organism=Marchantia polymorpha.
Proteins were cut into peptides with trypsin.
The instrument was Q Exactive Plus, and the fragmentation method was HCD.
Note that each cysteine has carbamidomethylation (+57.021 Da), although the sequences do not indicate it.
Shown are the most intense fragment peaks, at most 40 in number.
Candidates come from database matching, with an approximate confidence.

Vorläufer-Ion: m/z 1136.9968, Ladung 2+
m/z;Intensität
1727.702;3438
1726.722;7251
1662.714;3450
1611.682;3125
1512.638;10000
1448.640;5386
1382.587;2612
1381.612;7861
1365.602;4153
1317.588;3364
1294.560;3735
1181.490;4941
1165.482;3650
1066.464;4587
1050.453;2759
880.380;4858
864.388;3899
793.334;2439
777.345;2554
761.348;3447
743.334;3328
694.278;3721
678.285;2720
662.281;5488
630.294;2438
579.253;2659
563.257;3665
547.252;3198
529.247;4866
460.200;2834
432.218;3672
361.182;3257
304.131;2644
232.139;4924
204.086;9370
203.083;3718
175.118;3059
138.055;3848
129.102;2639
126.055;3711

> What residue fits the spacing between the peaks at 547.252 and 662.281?
Delta = 115.029; match: aspartate (D) (residue mass 115.027).

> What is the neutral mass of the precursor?
Applying (m/z − 1.00728) × 2 yields 2271.979 Da.

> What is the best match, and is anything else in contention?
#1 MATSGVDVMSLDWSVDM(ox)AEGR (fairly high, 95%)

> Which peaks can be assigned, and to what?
175.118 = y1 +R, 232.139 = y2 +G, 361.182 = y3 +E, 432.218 = y4 +A, 579.253 = y5 +M(ox), 694.278 = y6 +D, 880.380 = y8 +SV, 1066.464 = y9 +W, 1181.490 = y10 +D, 1294.560 = y11 +L, 1381.612 = y12 +S, 1512.638 = y13 +M, 1726.722 = y15 +DV, 203.083 = b2 +MA, 304.131 = b3 +T, 547.252 = b6 +SGV, 662.281 = b7 +D, 761.348 = b8 +V, 1448.640 = y13-CH4SO, 529.247 = b6-H2O, 743.334 = b8-H2O

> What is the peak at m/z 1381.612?
m/z 1381.612 corresponds to y12, i.e. the last 12 residues (SLDWSVDMAEGR), charge 1+.

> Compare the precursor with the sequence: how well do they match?
Calculated m/z 1136.9978 implies an error of -0.9 ppm.